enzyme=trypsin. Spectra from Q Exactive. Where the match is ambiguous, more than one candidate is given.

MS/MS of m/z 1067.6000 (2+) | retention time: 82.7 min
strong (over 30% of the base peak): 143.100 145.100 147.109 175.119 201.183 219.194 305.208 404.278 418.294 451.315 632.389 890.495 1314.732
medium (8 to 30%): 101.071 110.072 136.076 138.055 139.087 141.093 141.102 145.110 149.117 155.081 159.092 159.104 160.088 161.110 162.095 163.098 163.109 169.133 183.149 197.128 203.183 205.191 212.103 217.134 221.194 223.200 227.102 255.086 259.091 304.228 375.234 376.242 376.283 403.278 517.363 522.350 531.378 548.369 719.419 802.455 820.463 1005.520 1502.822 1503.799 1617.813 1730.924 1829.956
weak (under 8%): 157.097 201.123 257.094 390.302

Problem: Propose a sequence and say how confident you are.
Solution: [iTRAQ8plex]-VLDSTPVLDSVLSESLR 0.99

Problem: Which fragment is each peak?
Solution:
b1	404.28
b3	632.39
y8	890.50
y1	175.12
y12	1314.73
y16	1730.92
y14	1502.82
b2	517.36
a1	376.28
y3	375.23
y15	1617.81
b5-H2O	802.46
y9	1005.52
b4	719.42
b5	820.46

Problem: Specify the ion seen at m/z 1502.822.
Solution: The identity of the m/z 1502.822 peak is y14: the last 14 residues (STPVLDSVLSESLR), charge 1+.

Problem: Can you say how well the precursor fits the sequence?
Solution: The calculated m/z equals 1067.5991; accordingly, the error equals +0.9 ppm.

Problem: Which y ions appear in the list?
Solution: y1, y3, y8, y9, y12, y14, y15 and y16.

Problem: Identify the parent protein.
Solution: Prostacyclin synthase (PTGIS, Q16647), residues 334 to 350.